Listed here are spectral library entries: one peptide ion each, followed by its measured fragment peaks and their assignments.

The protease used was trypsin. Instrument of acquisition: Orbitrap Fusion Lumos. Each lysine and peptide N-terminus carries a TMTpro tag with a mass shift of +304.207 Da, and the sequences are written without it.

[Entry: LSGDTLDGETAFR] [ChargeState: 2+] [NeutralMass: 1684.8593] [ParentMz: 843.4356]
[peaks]
175.119:10 y1+
226.812:2
226.828:4
230.170:1
232.176:4
233.180:4
270.109:2
302.097:1 int(DGE)
305.160:7 y2-NH3+
305.214:7 tag ion
322.187:2 y2+
376.198:2 y3-NH3+
385.135:1
389.717:1
390.303:11 a1+
393.224:4 y3+
418.298:21 b1+
446.258:1
477.246:2 y4-NH3+
494.271:17 y4+
494.767:1
505.330:6 b2+
636.309:1
638.320:2
662.325:2 y6-H2O+
663.310:2 y6-NH3+
677.378:16 b4+
680.335:100 y6+
760.416:2 b5-H2O+
778.336:2 y7-NH3+
778.425:7 b5+
795.362:5 y7+
821.422:6
834.431:9 parent-H2O++
891.509:6 b6+
908.443:4 y8+
965.466:2
991.479:2 y9-H2O+
1006.536:22 b7+
1009.493:39 y9+
1063.555:3 b8+
1107.497:1 y10-NH3+
1124.517:2 y10+
1164.600:1 a9+
1181.542:8 y11+
1192.601:6 b9+
1268.573:24 y12+
1293.648:3 b10+
1364.682:3 b11+
1381.655:4
1435.664:1
1436.671:1
1453.692:6
1454.698:6
1456.701:2
1465.691:1
1480.698:1
1481.696:4
1507.709:14
1511.730:4
1524.730:41
1525.729:97
1529.741:24
1554.726:5
Posterior probability: 0.99

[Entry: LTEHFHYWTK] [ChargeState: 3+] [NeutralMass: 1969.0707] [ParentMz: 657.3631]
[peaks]
226.812:15
226.828:31
230.170:18
232.176:9
233.179:22
273.134:11
285.134:13
301.129:9
305.214:25 tag ion
323.226:8
388.289:11
390.304:18 a1+
393.227:55 b4++
417.294:7
418.298:40 b1+
450.316:8
451.319:73 y1+
454.171:8
466.761:23 b5++
519.345:10 b2+
521.292:38
531.382:14
535.290:28 b6++
550.388:12
552.366:42 y2+
580.364:13
602.825:19
639.895:13
640.396:17
648.389:49 b3+
679.428:13
693.445:26
721.428:12
738.445:47 y3+
757.453:20 a4+
760.955:7
761.457:11
777.471:11
777.971:14
785.447:54 b4+
803.492:7
808.473:12
823.186:8
834.518:8
842.495:11
872.034:9
897.040:7
901.509:40 y4+
905.555:65
906.052:100
908.058:25
908.555:56
932.512:37 b5+
1038.568:11 y5+
1119.642:7
1578.926:8
1648.979:13
1649.963:51
1651.952:27
1653.953:11
1658.978:10
1659.995:14
1661.990:17
1662.968:14
Posterior probability: 0.99

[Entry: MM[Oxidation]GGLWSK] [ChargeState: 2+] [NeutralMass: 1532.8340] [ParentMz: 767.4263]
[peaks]
226.822:25
230.169:3
232.176:3
233.179:9
283.792:2
305.214:8 tag ion
323.224:3
348.255:3
388.288:3
390.302:1
408.258:5 a1+
418.299:2
436.255:15 b1+
450.321:1
451.281:1
451.319:22 y1+
519.289:5 b2-CH4SO+
538.353:18 y2+
576.314:2 b3-CH4SO+
583.289:3 b2+
633.335:2 b4-CH4SO+
640.309:2 b3+
646.837:1
651.432:2
691.408:8
697.328:3 b4+
698.416:12
718.424:4
724.431:18 y3+
735.423:100 parent-CH4SO++
746.420:11 b5-CH4SO+
759.908:3
762.429:6
780.478:2
810.414:7 b5+
837.511:3 y4+
861.495:6
873.468:2
894.533:4 y5+
904.500:4
932.497:8 b6-CH4SO+
951.553:8 y6+
990.536:2
996.489:3 b6+
1007.559:2
1019.517:4
1034.591:12 y7-CH4SO+
1083.540:2 b7+
1101.530:2
1118.592:2
1149.571:2
1165.621:4
1221.661:2
1237.663:5
1240.673:3
1279.674:2
1290.685:2
1291.684:3
1308.707:41
1309.706:43
1313.723:10
1314.725:12
1372.713:14
1378.729:5
Posterior probability: 0.95

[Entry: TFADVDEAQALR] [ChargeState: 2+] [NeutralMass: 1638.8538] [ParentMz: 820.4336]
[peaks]
175.118:10 y1+
226.818:8
230.170:2
232.177:3
233.179:5
245.076:2 int(DE)
271.176:2 y2-NH3+
288.203:2 y2+
305.213:5 tag ion
342.212:3 y3-NH3+
359.239:4 y3+
362.235:2
378.266:4 a1+
406.261:13 b1+
419.329:2
419.734:4
436.254:2
465.334:4
470.271:2 y4-NH3+
477.248:3
487.298:2 y4+
516.265:3
525.334:3 a2+
541.769:3
549.338:2
553.329:6 b2+
558.335:19 y5+
577.287:2
594.379:4
624.366:7 b3+
650.389:3
669.364:2 y6-H2O+
676.834:2
687.377:53 y6+
731.445:2
735.361:3
739.393:22 b4+
749.458:4
785.381:2 y7-NH3+
798.419:2
802.397:5 y7+
811.427:7 parent-H2O++
838.460:9 b5+
901.471:40 y8+
953.487:17 b6+
999.472:2 y9-NH3+
1016.499:7 y9+
1082.530:9 b7+
1087.536:9 y10+
1153.566:7 b8+
1234.605:14 y11+
1281.628:4 b9+
1335.651:8
1352.657:3 b10+
1389.670:2
1407.684:7
1461.700:13
1478.722:71
1479.721:100
1483.733:25
1506.713:2
1507.718:4
1508.720:6
1511.740:2
Posterior probability: 0.99